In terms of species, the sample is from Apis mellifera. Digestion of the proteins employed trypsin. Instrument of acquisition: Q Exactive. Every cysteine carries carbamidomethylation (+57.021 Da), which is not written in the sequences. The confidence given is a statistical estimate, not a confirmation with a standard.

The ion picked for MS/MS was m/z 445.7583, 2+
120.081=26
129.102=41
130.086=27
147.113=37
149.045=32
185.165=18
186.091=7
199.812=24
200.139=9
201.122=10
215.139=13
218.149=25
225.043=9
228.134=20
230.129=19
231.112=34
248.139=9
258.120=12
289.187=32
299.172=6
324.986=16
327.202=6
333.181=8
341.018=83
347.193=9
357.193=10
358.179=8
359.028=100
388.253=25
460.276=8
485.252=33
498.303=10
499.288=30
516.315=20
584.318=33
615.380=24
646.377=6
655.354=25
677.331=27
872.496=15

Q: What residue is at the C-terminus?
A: Lysine [K].

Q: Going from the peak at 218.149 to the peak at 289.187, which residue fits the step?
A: The difference is 71.038, which corresponds to alanine (A), residue mass 71.037.

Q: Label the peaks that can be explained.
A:
| m/z | ion |
|---|---|
| 147.113 | y1 +K |
| 218.149 | y2 +A |
| 289.187 | y3 +A |
| 388.253 | y4 +V |
| 516.315 | y5 +Q |
| 615.380 | y6 +V |
| 129.102 | y1-H2O |
| 130.086 | y1-NH3 |
| 200.139 | y2-H2O |
| 201.122 | y2-NH3 |
| 499.288 | y5-NH3 |
| 258.120 | b2-H2O |
| 357.193 | b3-H2O |
| 358.179 | b3-NH3 |
| 485.252 | b4-H2O |
| 584.318 | b5-H2O |
| 655.354 | b6-H2O |
| 248.139 | a2 |
| 228.134 | VQ internal |
| 299.172 | QVA internal |
| 327.202 | VQV internal |
| 120.081 | immonium F |

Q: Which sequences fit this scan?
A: QFVQVAAK [0.99]

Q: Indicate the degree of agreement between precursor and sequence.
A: From the calculated m/z, 445.7584, an error of -0.1 ppm follows.

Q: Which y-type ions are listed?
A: y1, y2, y3, y4, y5 and y6.

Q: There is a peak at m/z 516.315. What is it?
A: m/z 516.315 represents y5, namely the last 5 residues (QVAAK), charge 1+.

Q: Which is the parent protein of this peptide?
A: Apolipophorins (LOC408961, A0A7M7SQ18), residues 3328 to 3335.